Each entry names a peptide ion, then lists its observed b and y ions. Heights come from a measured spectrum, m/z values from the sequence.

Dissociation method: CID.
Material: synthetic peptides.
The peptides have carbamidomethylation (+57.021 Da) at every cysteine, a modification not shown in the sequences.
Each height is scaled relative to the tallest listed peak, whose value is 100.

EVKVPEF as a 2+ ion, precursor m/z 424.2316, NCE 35
(166.086,100) "y(1)"
(392.182,52) "y(3)"
(682.377,14) "b(6)"
(619.345,11) "y(5)"
(277.171,3) "b(5)^2+"
(295.129,3) "y(2)"
(341.692,3) "b(6)^2+"
(229.118,2) "b(2)"
(456.282,2) "b(4)"
(553.334,2) "b(5)"

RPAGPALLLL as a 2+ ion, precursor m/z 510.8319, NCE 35
(445.285,100) "b(9)^2+"
(776.478,30) "b(8)"
(388.742,23) "b(8)^2+"
(245.186,11) "y(2)"
(663.394,6) "b(7)"
(889.562,5) "b(9)"
(358.270,2) "y(3)"

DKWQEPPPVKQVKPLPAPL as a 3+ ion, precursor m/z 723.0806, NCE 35
(970.044,100) "b(17)^2+"
(740.966,83) "y(14)^2+"
(962.603,61) "y(9)"
(687.310,20) "b(5)"
(885.999,18) "b(15)^2+"
(229.155,15) "y(2)"
(869.517,15) "y(16)^2+"
(692.440,6) "y(13)^2+"
(805.487,6) "y(15)^2+"
(735.476,5) "y(7)"
(834.545,5) "y(8)"
(1077.536,5) "b(9)"
(397.245,4) "y(4)"
(430.208,4) "b(3)"
(545.853,4) "y(10)^2+"
(607.381,4) "y(6)"
(780.930,4) "b(13)^2+"
(643.913,3) "y(12)^2+"
(667.349,3) "b(11)^2+"
(244.129,2) "b(2)"
(558.267,2) "b(4)"
(829.457,2) "b(14)^2+"
(1090.698,2) "y(10)"
(1205.631,2) "b(10)"
(441.211,1) "b(7)^2+"
(489.738,1) "b(8)^2+"
(784.362,1) "b(6)"
(934.525,1) "b(16)^2+"

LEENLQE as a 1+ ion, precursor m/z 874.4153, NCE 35
(727.362,100) "b(6)"
(599.304,92) "b(5)"
(486.219,15) "b(4)"
(632.289,14) "y(5)"
(503.246,7) "y(4)"
(761.331,5) "y(6)"
(276.119,4) "y(2)"
(372.177,4) "b(3)"
(389.203,3) "y(3)"